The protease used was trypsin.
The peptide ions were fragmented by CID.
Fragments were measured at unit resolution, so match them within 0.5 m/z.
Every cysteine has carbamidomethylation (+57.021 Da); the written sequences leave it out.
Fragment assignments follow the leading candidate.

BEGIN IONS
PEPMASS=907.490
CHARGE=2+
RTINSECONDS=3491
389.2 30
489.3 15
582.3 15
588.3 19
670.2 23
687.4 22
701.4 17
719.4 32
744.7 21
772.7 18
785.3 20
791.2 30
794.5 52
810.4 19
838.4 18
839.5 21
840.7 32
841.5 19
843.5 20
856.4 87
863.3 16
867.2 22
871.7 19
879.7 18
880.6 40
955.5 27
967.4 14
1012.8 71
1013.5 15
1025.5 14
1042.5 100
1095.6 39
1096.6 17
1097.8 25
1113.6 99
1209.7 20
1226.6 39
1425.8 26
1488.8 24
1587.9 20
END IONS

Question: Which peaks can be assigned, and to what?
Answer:
- 389.2: y3
- 719.4: y6
- 856.4: y7
- 955.5: y8
- 1042.5: y9
- 1113.6: y10
- 1226.6: y11
- 687.4: y12^2
- 1488.8: y13
- 1587.9: y14
- 794.5: y14^2
- 588.3: b5
- 701.4: b6
- 1095.6: b10
- 1209.7: b11
- 1425.8: b13
- 838.4: y7-18
- 839.5: y7-17
- 1025.5: y9-17
- 1096.6: b10+i

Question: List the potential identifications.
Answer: LIVDFLASVHNTDNKK
Estimated probability: 0.99

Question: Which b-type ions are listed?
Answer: b5, b6, b10, b11 and b13.

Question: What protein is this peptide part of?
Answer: Monoacylglycerol lipase ABHD6 (Abhd6, Q8R2Y0, Mus musculus), residues 319 to 334.

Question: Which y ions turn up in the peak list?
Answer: y3, y6, y7, y8, y9, y10, y11, y12, y13 and y14.

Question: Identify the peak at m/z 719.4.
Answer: The ion y6 accounts for m/z 719.4: the last 6 residues (NTDNKK), charge 1+.